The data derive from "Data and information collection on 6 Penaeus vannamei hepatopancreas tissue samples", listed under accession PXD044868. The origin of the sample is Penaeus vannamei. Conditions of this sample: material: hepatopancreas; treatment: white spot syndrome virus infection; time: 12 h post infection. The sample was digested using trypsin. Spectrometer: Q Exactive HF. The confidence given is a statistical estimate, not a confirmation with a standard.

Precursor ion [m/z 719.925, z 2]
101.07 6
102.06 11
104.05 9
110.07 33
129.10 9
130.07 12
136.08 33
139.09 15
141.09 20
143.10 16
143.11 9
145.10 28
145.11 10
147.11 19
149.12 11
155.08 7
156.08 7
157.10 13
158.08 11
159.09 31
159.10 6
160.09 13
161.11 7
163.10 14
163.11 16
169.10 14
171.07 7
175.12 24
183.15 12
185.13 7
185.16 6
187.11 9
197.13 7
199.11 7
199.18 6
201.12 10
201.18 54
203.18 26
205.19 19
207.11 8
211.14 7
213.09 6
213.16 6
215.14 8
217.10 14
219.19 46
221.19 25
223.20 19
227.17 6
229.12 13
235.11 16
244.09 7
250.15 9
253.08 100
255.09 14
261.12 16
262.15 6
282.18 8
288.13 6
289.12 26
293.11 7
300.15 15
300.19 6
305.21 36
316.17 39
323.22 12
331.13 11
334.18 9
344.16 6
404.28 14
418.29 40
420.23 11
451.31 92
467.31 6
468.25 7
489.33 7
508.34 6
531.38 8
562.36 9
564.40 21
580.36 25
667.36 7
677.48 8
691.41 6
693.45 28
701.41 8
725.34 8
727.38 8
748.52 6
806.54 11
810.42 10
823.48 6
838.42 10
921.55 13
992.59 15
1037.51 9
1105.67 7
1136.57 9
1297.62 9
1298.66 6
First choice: FSVLADILEK(+304.21)
Confidence: high, 99%
Modified residues: an iTRAQ 8-plex tag on K10 | Molecular formula: C60[13C]7H111N14[15N]O19 | Monoisotopic mass: 1437.8386 Da | Share of listed intensity explained: 20% | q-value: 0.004 | Protein match: Transforming growth factor-beta-induced protein ig-h3 (C7M84_004580, A0A3R7MHP7) | Order taken from the database: F1-S2
Ions assigned:
y1 451.31
y2 580.36
y3 693.45
y4 806.54
y5 921.55
y6 992.59
y7 1105.67
b2 235.11
b3 334.18
y2-H2O 562.36
b2-H2O 217.10
b3-H2O 316.17
a2 207.11
imm(E) 102.06